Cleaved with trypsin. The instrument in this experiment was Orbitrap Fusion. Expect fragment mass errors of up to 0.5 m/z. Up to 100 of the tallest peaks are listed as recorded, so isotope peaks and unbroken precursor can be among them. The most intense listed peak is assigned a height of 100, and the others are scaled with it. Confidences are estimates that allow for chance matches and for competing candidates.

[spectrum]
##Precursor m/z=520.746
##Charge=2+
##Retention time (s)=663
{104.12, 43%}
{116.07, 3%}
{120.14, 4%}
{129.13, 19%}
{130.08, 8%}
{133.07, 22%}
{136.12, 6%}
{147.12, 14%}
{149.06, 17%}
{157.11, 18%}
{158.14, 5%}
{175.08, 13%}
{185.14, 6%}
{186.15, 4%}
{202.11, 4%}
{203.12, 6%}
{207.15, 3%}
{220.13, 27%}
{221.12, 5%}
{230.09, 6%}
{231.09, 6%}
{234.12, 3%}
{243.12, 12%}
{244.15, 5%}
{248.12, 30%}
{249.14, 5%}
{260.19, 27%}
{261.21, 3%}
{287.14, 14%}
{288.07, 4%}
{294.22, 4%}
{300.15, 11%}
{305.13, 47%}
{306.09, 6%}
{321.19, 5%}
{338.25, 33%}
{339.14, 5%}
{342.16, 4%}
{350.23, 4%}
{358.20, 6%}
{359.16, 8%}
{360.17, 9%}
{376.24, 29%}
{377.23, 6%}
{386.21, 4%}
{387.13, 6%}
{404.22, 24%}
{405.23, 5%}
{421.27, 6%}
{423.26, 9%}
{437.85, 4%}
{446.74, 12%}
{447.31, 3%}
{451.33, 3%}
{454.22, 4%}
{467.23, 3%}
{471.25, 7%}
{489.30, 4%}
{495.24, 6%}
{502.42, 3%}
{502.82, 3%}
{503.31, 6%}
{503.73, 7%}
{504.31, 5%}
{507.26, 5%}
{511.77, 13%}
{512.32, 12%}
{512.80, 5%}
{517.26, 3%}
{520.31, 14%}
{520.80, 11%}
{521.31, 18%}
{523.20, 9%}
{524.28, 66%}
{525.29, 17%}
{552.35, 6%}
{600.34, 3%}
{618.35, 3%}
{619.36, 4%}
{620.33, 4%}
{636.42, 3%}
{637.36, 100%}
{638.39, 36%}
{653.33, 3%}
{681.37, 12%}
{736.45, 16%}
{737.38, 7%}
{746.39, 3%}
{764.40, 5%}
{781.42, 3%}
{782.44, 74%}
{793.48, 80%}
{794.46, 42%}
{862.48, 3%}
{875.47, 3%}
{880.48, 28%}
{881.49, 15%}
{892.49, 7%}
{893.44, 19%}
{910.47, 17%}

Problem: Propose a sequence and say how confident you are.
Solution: C[+57.0215]SGVIGEYR, probability 0.99

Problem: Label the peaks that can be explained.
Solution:
- 175.08: y1
- 338.25: y2
- 467.23: y3
- 524.28: y4
- 637.36: y5
- 736.45: y6
- 793.48: y7
- 880.48: y8
- 248.12: b2
- 305.13: b3
- 404.22: b4
- 517.26: b5
- 157.11: y1-18
- 321.19: y2-17
- 507.26: y4-17
- 619.36: y5-18
- 620.33: y5-17
- 862.48: y8-18
- 230.09: b2-18
- 287.14: b3-18
- 386.21: b4-18
- 133.07: a1
- 220.13: a2
- 376.24: a4
- 489.30: a5
- 511.77: prec-18^2+
- 136.12: immonium Y
- 405.23: b4 isotope
- 525.29: y4 isotope
- 638.39: y5 isotope
- 737.38: y6 isotope
- 794.46: y7 isotope
- 881.49: y8 isotope

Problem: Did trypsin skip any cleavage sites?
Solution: None.